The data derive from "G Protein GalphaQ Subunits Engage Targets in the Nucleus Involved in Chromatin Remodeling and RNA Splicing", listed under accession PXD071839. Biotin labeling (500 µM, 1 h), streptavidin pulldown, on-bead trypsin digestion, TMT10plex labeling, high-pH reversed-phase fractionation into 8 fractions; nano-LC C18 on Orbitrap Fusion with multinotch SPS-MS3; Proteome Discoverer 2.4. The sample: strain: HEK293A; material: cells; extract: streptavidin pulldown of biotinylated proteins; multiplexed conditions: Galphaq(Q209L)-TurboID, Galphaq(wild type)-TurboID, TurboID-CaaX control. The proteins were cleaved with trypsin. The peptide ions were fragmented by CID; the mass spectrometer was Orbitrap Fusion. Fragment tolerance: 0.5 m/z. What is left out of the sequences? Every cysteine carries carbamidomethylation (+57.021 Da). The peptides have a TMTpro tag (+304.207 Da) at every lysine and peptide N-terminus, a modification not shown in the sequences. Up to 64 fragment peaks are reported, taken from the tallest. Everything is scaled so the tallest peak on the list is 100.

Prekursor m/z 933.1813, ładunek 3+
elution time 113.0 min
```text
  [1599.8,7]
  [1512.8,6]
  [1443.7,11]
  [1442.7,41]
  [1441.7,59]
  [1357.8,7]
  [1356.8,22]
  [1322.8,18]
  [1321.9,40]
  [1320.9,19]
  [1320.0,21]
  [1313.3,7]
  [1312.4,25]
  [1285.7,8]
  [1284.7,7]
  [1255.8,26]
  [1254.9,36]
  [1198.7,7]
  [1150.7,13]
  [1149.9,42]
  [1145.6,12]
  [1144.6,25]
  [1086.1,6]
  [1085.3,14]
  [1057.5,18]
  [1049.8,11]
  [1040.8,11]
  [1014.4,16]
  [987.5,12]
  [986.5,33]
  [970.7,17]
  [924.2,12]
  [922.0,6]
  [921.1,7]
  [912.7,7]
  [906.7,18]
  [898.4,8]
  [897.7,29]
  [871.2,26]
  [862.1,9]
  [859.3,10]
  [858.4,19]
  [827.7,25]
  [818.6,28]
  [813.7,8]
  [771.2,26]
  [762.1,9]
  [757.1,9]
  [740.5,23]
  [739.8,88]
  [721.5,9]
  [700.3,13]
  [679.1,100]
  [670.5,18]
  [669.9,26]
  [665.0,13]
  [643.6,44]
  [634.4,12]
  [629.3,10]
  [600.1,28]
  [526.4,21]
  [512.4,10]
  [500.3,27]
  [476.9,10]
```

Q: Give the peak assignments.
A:
m/z 476.9: b3++
m/z 500.3: y4
m/z 526.4: b4++
m/z 600.1: b5++
m/z 629.3: y5
m/z 643.6: b6++
m/z 679.1: b7++
m/z 700.3: y6
m/z 721.5: y15++
m/z 757.1: y16++
m/z 771.2: b9++ or y7
m/z 827.7: b10++
m/z 858.4: y8
m/z 859.3: y8 iso1
m/z 862.1: b11-H2O++
m/z 871.2: b11++
m/z 897.7: b12-H2O++
m/z 906.7: b12++
m/z 970.7: b14++
m/z 986.5: y10
m/z 987.5: y10 iso1
m/z 1014.4: b15++
m/z 1040.8: b16-H2O++
m/z 1049.8: b16++
m/z 1057.5: y11
m/z 1085.3: b17++
m/z 1144.6: y12
m/z 1145.6: y12 iso1
m/z 1149.9: b18++
m/z 1254.9: b20++
m/z 1285.7: b6
m/z 1312.4: b21++
m/z 1356.8: b7
m/z 1357.8: b7 iso1
m/z 1441.7: y15
m/z 1442.7: y15 iso1
m/z 1512.8: y16
m/z 1599.8: y17

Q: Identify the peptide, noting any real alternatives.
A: KQSVFSAPSLSAGASAAEPLDR - 99%

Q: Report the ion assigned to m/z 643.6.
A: The peak at m/z 643.6 is b6++: the first 6 residues (KQSVFS), charge 2+.

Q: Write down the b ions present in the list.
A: b3, b4, b5, b6, b7, b10, b11, b12, b14, b15, b16, b17, b18, b20 and b21.

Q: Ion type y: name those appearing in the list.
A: y4, y5, y6, y8, y10, y11, y12, y15, y16 and y17.

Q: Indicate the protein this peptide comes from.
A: Inositol 1,4,5-trisphosphate-gated calcium channel ITPR3 (ITPR3, Q14573), residues 932 to 953.